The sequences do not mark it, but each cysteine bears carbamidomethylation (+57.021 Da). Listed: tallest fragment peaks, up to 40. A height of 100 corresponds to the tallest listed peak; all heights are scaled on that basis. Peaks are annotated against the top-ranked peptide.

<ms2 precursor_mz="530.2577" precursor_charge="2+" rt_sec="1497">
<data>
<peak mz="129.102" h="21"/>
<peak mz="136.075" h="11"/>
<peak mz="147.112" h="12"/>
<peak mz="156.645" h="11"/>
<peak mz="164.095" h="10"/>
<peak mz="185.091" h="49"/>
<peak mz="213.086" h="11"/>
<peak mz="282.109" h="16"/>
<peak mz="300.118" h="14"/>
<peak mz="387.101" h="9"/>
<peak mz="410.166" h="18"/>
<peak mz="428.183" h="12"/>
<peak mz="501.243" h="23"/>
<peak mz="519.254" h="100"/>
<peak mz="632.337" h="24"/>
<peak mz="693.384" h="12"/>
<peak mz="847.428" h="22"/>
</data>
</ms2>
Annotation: 147.112 -> y1; 519.254 -> y4; 632.337 -> y5; 847.428 -> y7; 213.086 -> b2; 300.118 -> b3; 129.102 -> y1-H2O; 501.243 -> y4-H2O; 282.109 -> b3-H2O; 410.166 -> b4-H2O; 185.091 -> a2
Peptide matches:
#1 DPSQIPW[Dioxidation]GK (confidence 85%)
#2 none of these (confidence 15%)
Mods: dioxidation on W7
Elemental formula: C47H70N12O16
Monoisotopic mass: 1058.5033 Da
Error: -2.3 ppm
Share of listed intensity explained: 83%
Neutral mass: 1058.501 Da
Residues whose order the peaks leave open: D1-P2, P6-G8

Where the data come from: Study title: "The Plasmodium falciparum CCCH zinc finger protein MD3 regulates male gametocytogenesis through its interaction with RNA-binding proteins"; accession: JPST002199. The study asks how the CCCH zinc finger protein MD3 controls male gametocyte development in Plasmodium falciparum. Proximity labelling (BioID) of MD3 in gametocytes, followed by mass spectrometry of the biotinylated proteins, was used to map its interaction network. The sample: organism: Plasmodium falciparum. Peptides were produced with trypsin as the protease. Fragmentation = HCD.